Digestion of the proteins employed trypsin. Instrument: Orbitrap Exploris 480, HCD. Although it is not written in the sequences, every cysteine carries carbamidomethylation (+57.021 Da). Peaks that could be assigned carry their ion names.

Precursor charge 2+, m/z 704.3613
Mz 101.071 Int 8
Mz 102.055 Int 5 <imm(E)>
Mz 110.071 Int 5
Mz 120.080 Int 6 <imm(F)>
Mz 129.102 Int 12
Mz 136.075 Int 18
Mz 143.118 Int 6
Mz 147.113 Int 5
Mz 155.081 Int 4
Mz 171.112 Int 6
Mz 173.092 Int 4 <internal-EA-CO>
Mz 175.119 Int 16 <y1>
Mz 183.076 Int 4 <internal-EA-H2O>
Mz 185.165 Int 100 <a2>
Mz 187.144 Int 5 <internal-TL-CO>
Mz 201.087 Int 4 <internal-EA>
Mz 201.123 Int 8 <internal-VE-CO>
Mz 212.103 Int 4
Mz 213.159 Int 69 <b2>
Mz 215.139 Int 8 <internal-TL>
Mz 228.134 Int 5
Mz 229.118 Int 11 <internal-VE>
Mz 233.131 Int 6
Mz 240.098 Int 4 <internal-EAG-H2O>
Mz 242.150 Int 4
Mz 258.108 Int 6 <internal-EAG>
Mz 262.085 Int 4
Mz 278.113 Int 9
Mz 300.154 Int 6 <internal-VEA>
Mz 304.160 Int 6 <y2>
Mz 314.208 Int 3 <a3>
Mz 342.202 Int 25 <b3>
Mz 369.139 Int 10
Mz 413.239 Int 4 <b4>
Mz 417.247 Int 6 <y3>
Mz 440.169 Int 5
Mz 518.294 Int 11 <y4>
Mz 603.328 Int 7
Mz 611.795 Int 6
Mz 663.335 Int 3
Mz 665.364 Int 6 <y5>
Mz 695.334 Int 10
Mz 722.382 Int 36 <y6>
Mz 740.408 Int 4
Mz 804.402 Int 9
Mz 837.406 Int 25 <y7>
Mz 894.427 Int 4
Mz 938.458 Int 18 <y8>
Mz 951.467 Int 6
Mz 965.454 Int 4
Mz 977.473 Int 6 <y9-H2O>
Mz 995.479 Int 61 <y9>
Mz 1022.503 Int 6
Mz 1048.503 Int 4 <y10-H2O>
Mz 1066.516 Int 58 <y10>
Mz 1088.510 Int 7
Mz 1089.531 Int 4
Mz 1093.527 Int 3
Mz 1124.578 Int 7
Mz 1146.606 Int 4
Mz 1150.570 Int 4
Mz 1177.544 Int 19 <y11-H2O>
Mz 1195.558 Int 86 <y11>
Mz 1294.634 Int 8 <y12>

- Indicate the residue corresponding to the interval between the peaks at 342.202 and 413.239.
  The separation is 71.037, consistent with alanine (A) at residue mass 71.037.

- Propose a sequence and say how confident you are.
  IVEAGTDGFTLER
Estimated confidence: secure
Close rivals: -

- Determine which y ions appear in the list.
  y1, y2, y3, y4, y5, y6, y7, y8, y9, y10, y11 and y12.

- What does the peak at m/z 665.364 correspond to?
  The signal at m/z 665.364 is annotated y5: the last 5 residues (FTLER), charge 1+.

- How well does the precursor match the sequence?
  The theoretical m/z is 704.3594, which gives an error of +2.8 ppm.

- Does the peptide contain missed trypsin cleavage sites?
  No missed cleavages.